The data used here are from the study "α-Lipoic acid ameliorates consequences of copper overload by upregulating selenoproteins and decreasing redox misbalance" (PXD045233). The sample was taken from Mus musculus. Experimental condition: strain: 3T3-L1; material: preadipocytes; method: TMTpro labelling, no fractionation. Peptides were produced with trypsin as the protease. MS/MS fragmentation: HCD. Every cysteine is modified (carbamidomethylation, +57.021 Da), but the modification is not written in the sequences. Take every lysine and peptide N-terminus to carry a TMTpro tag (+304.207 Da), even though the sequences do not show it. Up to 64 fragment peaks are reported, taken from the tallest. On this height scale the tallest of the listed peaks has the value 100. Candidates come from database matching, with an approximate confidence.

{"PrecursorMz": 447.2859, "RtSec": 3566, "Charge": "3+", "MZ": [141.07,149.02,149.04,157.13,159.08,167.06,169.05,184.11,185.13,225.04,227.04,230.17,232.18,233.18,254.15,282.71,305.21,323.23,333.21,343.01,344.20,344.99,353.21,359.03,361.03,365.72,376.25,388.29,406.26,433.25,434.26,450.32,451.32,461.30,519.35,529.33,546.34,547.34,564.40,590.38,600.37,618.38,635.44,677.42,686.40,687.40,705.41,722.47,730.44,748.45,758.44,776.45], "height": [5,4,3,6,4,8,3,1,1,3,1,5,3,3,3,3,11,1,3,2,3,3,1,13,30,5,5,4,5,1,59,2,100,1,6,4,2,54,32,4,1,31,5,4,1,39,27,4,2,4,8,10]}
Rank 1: ALESALK - 95%
PTMs: only the fixed ones | Formula: C48[13C]14H108N10[15N]4O17 | Calculated mass: 1338.8368 Da | Precursor mass error: -0.7 ppm | Cleavages seen: 5 of 6 | Order taken from the database: L2-E3
Interpreted peaks:
- y1, 451.32
- y2, 564.40
- y2^2+, 282.71
- y3, 635.44
- y4, 722.47
- b1, 376.25
- b3, 618.38
- b4, 705.41
- b5, 776.45
- b3-H2O, 600.37
- b4-H2O, 687.40
- b5-H2O, 758.44
- a3, 590.38
- a4, 677.42
- a5, 748.45
- internal-SA-H2O, 141.07
- internal-AL-CO, 157.13
- internal-SA, 159.08
- internal-AL, 185.13
- intact tag, 305.21